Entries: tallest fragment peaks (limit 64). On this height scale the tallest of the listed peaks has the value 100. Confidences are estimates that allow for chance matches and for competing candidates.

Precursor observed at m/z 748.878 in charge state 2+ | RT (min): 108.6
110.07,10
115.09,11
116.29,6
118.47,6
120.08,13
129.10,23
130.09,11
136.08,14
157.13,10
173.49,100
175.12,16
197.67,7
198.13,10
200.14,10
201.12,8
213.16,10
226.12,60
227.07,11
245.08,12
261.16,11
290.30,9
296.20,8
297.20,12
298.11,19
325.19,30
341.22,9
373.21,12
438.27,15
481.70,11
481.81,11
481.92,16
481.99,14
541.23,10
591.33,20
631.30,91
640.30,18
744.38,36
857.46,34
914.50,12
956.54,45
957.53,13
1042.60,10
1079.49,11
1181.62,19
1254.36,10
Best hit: [Formyl]-ESAPQVLLPEEEK
Assignment confidence: 0.60
Lower-ranked matches: ES[Formyl]APQVLLPEEEK, 0.25; none of these, 0.15
These differ only in where the modification sits.
Measured neutral mass: 1495.741 Da
Assigned peaks (top candidate):
  631.30 y(5)
  744.38 y(6)
  857.46 y(7)
  956.54 y(8)
  1181.62 y(10)
  591.33 y(10)²⁺
  245.08 b(2)
  541.23 b(5)
  640.30 b(6)
  129.10 y(1)-H2O
  130.09 y(1)-NH3
  227.07 b(2)-H2O
  298.11 b(3)-H2O
  325.19 int. PQV
  341.22 int. QVL
  438.27 int. PQVL

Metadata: Sample species: Homo sapiens. Experimental condition: material: immortalized podocytes, streptavidin pulldown; treatment: BioID bait Rac1; genotype: nucleotide-free mutant. Digestion: trypsin. Run on Orbitrap Fusion.